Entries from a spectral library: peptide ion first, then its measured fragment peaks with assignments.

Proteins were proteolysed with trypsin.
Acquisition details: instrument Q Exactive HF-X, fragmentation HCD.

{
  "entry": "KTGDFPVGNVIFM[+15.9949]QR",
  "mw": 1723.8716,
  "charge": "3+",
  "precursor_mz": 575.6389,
  "mz_array": [101.072, 104.055, 110.072, 120.082, 129.104, 130.087, 136.077, 145.098, 147.115, 159.115, 169.135, 172.074, 173.131, 175.122, 185.166, 186.125, 187.110, 187.145, 201.126, 226.122, 229.121, 233.167, 246.184, 249.164, 271.142, 277.156, 279.101, 299.147, 300.955, 323.667, 335.192, 355.164, 386.219, 387.274, 392.186, 450.219, 488.325, 508.272, 530.277, 531.272, 533.289, 545.289, 547.309, 549.274, 556.287, 557.292, 587.384, 597.289, 601.411, 646.378, 659.397, 687.388, 710.374, 745.393, 750.452, 800.472, 802.419, 899.437, 916.464, 932.461, 980.508, 1015.535, 1078.577, 1079.558],
  "intensity_array": [86, 145, 83, 327, 387, 72, 597, 70, 130, 226, 72, 151, 83, 180, 74, 79, 123, 81, 229, 90, 83, 70, 89, 92, 81, 70, 153, 89, 85, 144, 87, 171, 93, 76, 140, 259, 315, 106, 69, 332, 569, 77, 841, 461, 78, 218, 101, 999, 330, 464, 114, 597, 687, 178, 158, 400, 157, 101, 507, 72, 88, 232, 120, 73],
  "ion": ["immonium Q", "immonium M", "", "immonium F", "", "", "", "", "", "", "", "", "", "y1", "", "", "", "", "", "", "", "", "", "", "int. VGN", "", "", "y4²⁺", "", "b6²⁺", "", "", "y3-CH4SO", "", "", "y3", "", "b10²⁺", "", "", "y4-CH4SO", "", "", "b5", "", "", "", "y4", "", "y5-CH4SO", "", "", "y5", "b7", "", "", "b8", "b9-NH3", "b9", "", "y8", "b10", "", ""]
}
P(correct): 0.99

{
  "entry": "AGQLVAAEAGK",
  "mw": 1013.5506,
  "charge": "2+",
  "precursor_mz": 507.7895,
  "mz_array": [101.073, 110.073, 115.088, 129.068, 129.104, 130.088, 136.077, 143.083, 146.094, 147.115, 157.136, 175.121, 183.115, 185.132, 186.090, 186.126, 187.110, 192.104, 197.131, 201.126, 204.137, 229.119, 237.126, 242.153, 257.128, 262.146, 272.127, 275.175, 283.144, 296.201, 299.175, 311.175, 323.684, 324.195, 325.191, 342.219, 343.165, 370.213, 371.197, 381.198, 386.208, 404.220, 416.303, 424.265, 434.754, 437.741, 473.260, 475.257, 498.268, 498.761, 531.333, 546.295, 561.306, 599.363, 645.365, 703.846, 745.397, 749.378, 758.451, 761.388, 850.426, 874.474, 918.473, 919.471],
  "intensity_array": [773, 67, 276, 315, 752, 108, 458, 248, 153, 207, 173, 252, 161, 59, 213, 160, 104, 167, 91, 202, 208, 179, 148, 71, 920, 75, 101, 342, 88, 60, 83, 57, 63, 61, 110, 110, 73, 228, 75, 176, 72, 149, 139, 91, 197, 561, 346, 310, 81, 66, 134, 999, 65, 57, 953, 61, 57, 147, 561, 754, 104, 417, 144, 185],
  "ion": ["a2", "", "", "b2", "y1-H2O", "y1-NH3", "", "", "", "y1", "", "", "", "", "int. GQ", "y2-H2O", "y2-NH3", "", "", "", "y2", "", "", "int. QL", "b3", "", "int. AAE", "y3", "", "", "int. GQL", "", "", "", "", "a4", "int. AAEA", "b4", "", "", "y4-H2O", "y4", "", "", "y9-H2O²⁺", "", "", "y5", "", "", "", "y6", "", "", "y7", "", "", "", "y8", "", "", "", "", ""]
}
P(correct): 0.99

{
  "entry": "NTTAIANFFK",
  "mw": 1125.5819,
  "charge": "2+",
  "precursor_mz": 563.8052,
  "mz_array": [120.083, 129.068, 129.104, 130.088, 136.077, 143.084, 147.115, 153.104, 155.083, 157.136, 169.136, 171.079, 171.115, 173.094, 181.100, 185.095, 185.131, 188.105, 197.131, 198.090, 199.074, 199.110, 199.183, 216.101, 218.154, 219.152, 237.102, 241.158, 242.154, 280.170, 281.127, 286.180, 294.185, 299.138, 300.936, 310.217, 319.201, 333.159, 370.174, 418.270, 420.787, 423.303, 441.256, 443.262, 447.253, 462.306, 471.316, 488.769, 497.825, 522.370, 531.358, 532.285, 555.299, 626.338, 644.443, 739.423, 743.512, 810.462, 840.565, 879.442, 911.510, 941.614, 1012.652, 1022.545],
  "intensity_array": [437, 148, 287, 174, 75, 321, 310, 72, 78, 499, 212, 395, 107, 222, 99, 89, 999, 702, 195, 128, 100, 78, 82, 702, 84, 112, 93, 96, 74, 103, 116, 305, 285, 270, 139, 125, 199, 114, 180, 128, 639, 127, 204, 97, 96, 403, 179, 86, 254, 113, 236, 95, 308, 676, 474, 637, 281, 734, 819, 112, 772, 219, 131, 131],
  "ion": ["immonium F", "", "y1-H2O", "y1-NH3", "", "", "y1", "", "int. TA-H2O", "", "", "", "", "int. TA", "", "", "", "a2", "", "b2-H2O", "b2-NH3", "", "", "b2", "", "", "", "", "", "", "", "", "y2", "b3-H2O", "", "", "", "int. ANF", "b4-H2O", "", "", "", "y3", "", "y8-H2O²⁺", "", "", "", "", "", "", "", "y4", "y5", "", "y6", "", "y7", "", "", "y8", "", "", ""]
}
P(correct): 0.99

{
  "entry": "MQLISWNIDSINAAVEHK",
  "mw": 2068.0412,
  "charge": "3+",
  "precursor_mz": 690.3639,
  "mz_array": [102.057, 104.055, 110.073, 120.083, 129.104, 147.115, 149.076, 159.094, 187.073, 199.183, 200.142, 203.124, 209.106, 226.085, 228.137, 243.083, 260.110, 274.122, 283.107, 284.088, 284.175, 302.100, 351.207, 356.175, 360.163, 367.128, 373.195, 388.166, 395.123, 413.219, 492.142, 501.249, 510.154, 512.294, 523.258, 528.166, 583.328, 603.807, 628.324, 634.293, 639.325, 651.319, 654.365, 712.860, 713.363, 762.396, 762.897, 764.400, 768.410, 792.406, 819.911, 820.411, 835.447, 851.413, 912.943, 913.443, 922.473, 926.468, 968.525, 1061.551, 1069.546, 1083.557, 1196.640, 1310.679],
  "intensity_array": [239, 593, 299, 432, 138, 192, 375, 182, 154, 166, 128, 110, 120, 243, 270, 212, 999, 168, 116, 135, 202, 114, 288, 213, 120, 113, 497, 160, 109, 141, 136, 119, 173, 114, 227, 191, 151, 267, 126, 140, 146, 206, 123, 278, 352, 139, 171, 129, 330, 121, 218, 310, 104, 122, 110, 214, 318, 139, 214, 122, 276, 450, 130, 127],
  "ion": ["immonium E", "immonium M", "immonium H", "", "y1-H2O", "y1", "", "immonium W", "", "", "", "", "", "", "", "b2-NH3", "b2", "", "", "", "y2", "", "", "", "", "", "b3", "int. SWN", "", "y3", "", "int. ISWN", "", "y4", "", "", "y5", "", "", "", "", "", "y6", "", "", "", "", "", "y7", "y14²⁺", "", "", "", "", "", "", "", "", "y9", "", "", "y10", "y11", "y12"]
}
P(correct): 0.99

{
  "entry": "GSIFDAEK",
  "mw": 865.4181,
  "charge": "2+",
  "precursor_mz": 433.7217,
  "mz_array": [110.073, 117.068, 120.083, 129.104, 130.088, 136.077, 141.104, 145.063, 147.115, 156.104, 157.136, 169.099, 173.131, 175.122, 183.115, 185.131, 201.090, 201.126, 212.142, 218.153, 229.122, 233.168, 235.123, 240.137, 258.148, 260.200, 263.106, 276.158, 279.172, 298.144, 300.920, 303.153, 304.204, 326.675, 331.237, 334.143, 347.197, 348.204, 371.234, 389.244, 396.724, 411.229, 412.231, 415.254, 416.239, 431.197, 444.327, 460.273, 461.263, 462.225, 462.289, 488.217, 557.335, 574.347, 587.379, 609.296, 616.317, 644.443, 679.339, 680.338, 681.340, 701.464, 722.379, 787.461],
  "intensity_array": [38, 67, 88, 178, 98, 128, 60, 81, 186, 50, 324, 46, 100, 81, 34, 39, 24, 999, 33, 42, 99, 67, 45, 77, 50, 150, 24, 37, 211, 138, 26, 30, 108, 29, 29, 47, 94, 22, 27, 27, 55, 63, 64, 45, 95, 22, 40, 52, 56, 103, 24, 23, 349, 36, 24, 355, 48, 35, 61, 146, 221, 26, 76, 23],
  "ion": ["", "a2", "immonium F", "y1-H2O", "y1-NH3", "", "", "b2", "y1", "", "", "", "", "", "", "", "", "", "", "", "", "", "", "b3-H2O", "b3", "", "", "y2", "", "", "", "", "", "", "", "int. FDA", "y3", "", "", "", "", "", "", "", "", "", "", "", "", "y4", "", "", "", "", "", "y5", "", "", "", "", "", "", "y6", ""]
}
P(correct): 0.99